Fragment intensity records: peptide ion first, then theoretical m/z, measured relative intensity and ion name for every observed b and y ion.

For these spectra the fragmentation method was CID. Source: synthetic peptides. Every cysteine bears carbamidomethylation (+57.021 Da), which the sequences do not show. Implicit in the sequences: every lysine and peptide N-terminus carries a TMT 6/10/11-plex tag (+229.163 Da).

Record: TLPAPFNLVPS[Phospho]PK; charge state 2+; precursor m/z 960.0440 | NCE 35
331.218[40] b1
376.276[60] y1
444.302[130] b2
473.328[530] y2
541.355[10] b3
612.392[110] b4
640.327[170] y3
689.870[30] y10^2
709.445[10] b5
737.380[280] y4
738.397[90] y11^2
794.939[20] y12^2
836.448[30] y5
856.513[80] b6
970.556[40] b7
1083.640[120] b8
1182.708[1000] b9
1210.643[30] y8
1307.696[30] y9
1378.733[60] y10
1446.760[20] b11
1475.786[70] y11

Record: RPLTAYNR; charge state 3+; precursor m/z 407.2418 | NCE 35
145.085[10] y2^2
175.119[130] y1
193.639[70] b1^2
226.616[10] y3^2
242.166[10] b2^2
289.162[50] y2
298.708[30] b3^2
312.659[30] y5^2
349.232[80] b4^2
369.201[120] y6^2
384.750[120] b5^2
386.271[150] b1
417.727[30] y7^2
452.225[330] y3
466.282[430] b6^2
523.262[1000] y4
624.310[180] y5
737.394[10] y6
768.493[20] b5
834.447[50] y7

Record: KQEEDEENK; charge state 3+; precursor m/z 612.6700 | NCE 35
294.218[20] b1^2
358.247[40] b2^2
376.276[170] y1
422.768[130] b3^2
432.219[30] y5^2
487.290[160] b4^2
490.319[150] y2
496.740[70] y6^2
544.803[1000] b5^2
561.262[20] y7^2
587.428[80] b1
619.361[60] y3
673.846[220] b7^2
715.487[20] b2
730.867[120] b8^2
748.404[330] y4
844.529[20] b3
863.431[50] y5
973.572[10] b4
992.473[50] y6
1088.599[20] b5

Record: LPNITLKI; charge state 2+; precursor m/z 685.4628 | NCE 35
343.254[410] b1
440.307[20] b2
489.360[110] y2
514.339[30] y7^2
554.350[60] b3
602.444[60] y3
619.915[400] b7^2
667.434[180] b4
703.492[120] y4
768.482[40] b5
816.576[40] y5
881.566[40] b6
930.619[30] y6
1027.671[1000] y7

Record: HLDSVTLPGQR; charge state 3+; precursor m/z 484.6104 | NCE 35
175.119[20] y1
229.130[120] y4^2
285.672[40] y5^2
298.174[90] b3^2
336.195[30] y6^2
341.690[80] b4^2
360.199[40] y3
367.229[30] b1
385.730[10] y7^2
391.224[120] b5^2
429.246[10] y8^2
441.748[470] b6^2
457.252[1000] y4
498.290[120] b7^2
546.816[20] b8^2
570.336[120] y5
575.327[30] b9^2
595.340[50] b3
671.383[280] y6
682.372[30] b4
770.452[10] y7
781.441[70] b5
857.484[20] y8
882.488[30] b6
995.572[30] b7

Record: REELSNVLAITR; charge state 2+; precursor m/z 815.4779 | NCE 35
276.167[38] y2
386.271[218] b1
389.251[38] y3
437.261[13] y8^2
460.288[64] y4
479.761[115] b6^2
515.314[218] b2
529.296[231] b7^2
558.325[38] y10^2
573.372[103] y5
585.838[333] b8^2
621.356[1000] b9^2
622.846[38] y11^2
644.357[282] b3
672.440[154] y6
677.898[321] b10^2
728.422[474] b11^2
757.441[141] b4
786.483[654] y7
844.473[13] b5
873.515[115] y8
958.516[141] b6
986.599[526] y9
1057.584[90] b7
1115.642[218] y10
1170.668[141] b8
1241.705[244] b9
1244.684[449] y11
1354.789[179] b10
1455.837[397] b11

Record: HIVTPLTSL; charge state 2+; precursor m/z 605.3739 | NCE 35
219.134[40] y2
320.182[80] y3
340.718[10] b4^2
367.229[100] b1
389.245[20] b5^2
445.787[290] b6^2
480.313[60] b2
496.311[530] b7^2
530.318[860] y5
539.827[140] b8^2
579.382[330] b3
631.366[210] y6
680.429[1000] b4
730.435[20] y7
890.566[330] b6
991.614[100] b7

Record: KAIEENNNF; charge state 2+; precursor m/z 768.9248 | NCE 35
450.800[90] b4^2
515.321[100] b5^2
572.342[80] b6^2
587.428[60] b1
629.364[190] b7^2
637.258[10] y5
658.465[50] b2
686.385[1000] b8^2
771.549[10] b3
900.592[70] b4
1029.635[50] b5
1143.677[30] b6
1257.720[20] b7

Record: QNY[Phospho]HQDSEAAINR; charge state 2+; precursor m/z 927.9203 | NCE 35
289.162[40] y2
358.229[50] b1
402.246[110] y3
472.272[60] b2
473.283[180] y4
502.244[20] y9^2
544.320[230] y5
570.773[30] y10^2
591.743[70] b7^2
656.264[90] b8^2
673.363[140] y6
691.782[120] b9^2
715.301[130] b3
727.301[160] b10^2
749.310[70] y12^2
760.395[1000] y7
783.843[60] b11^2
840.864[240] b12^2
852.360[310] b4
875.422[640] y8
980.419[70] b5
1003.480[90] y9
1095.446[900] b6
1140.539[60] y10
1182.478[30] b7
1311.520[90] b8
1382.557[80] b9
1383.569[160] y11
1453.595[50] b10
1497.612[170] y12
1566.679[80] b11
1680.722[60] b12

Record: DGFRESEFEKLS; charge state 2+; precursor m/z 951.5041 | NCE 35
345.197[110] b1
576.392[50] y3
599.314[10] y8^2
663.812[40] b9^2
677.364[20] y9^2
705.434[40] y4
750.898[40] y10^2
779.409[1000] y11^2
834.431[70] b5
842.441[190] b10^2
852.503[90] y5
898.983[510] b11^2
921.463[230] b6
981.545[20] y6
1050.505[40] b7
1068.578[40] y7
1197.620[40] y8
1326.616[40] b9
1557.811[90] y11

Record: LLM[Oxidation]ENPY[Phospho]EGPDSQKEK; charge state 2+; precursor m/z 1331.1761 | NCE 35
376.276[20] y1
456.338[60] b2
505.318[20] y2
603.374[40] b3
732.416[110] b4
846.459[470] b5
859.924[50] y10^2
862.576[100] y3
908.450[70] y11^2
943.512[20] b6
965.472[30] y12^2
990.635[40] y4
1029.993[30] y13^2
1077.667[1000] y5
1079.021[410] b14^2
1103.511[30] y14^2
1143.542[110] b15^2
1160.053[50] y15^2
1186.542[50] b7
1192.694[30] y6
1289.747[260] y7
1315.584[90] b8
1346.768[320] y8
1372.606[20] b9
1475.811[50] y9
1584.685[380] b11
1718.840[130] y10
1799.776[10] b13
1815.893[360] y11
1929.936[80] y12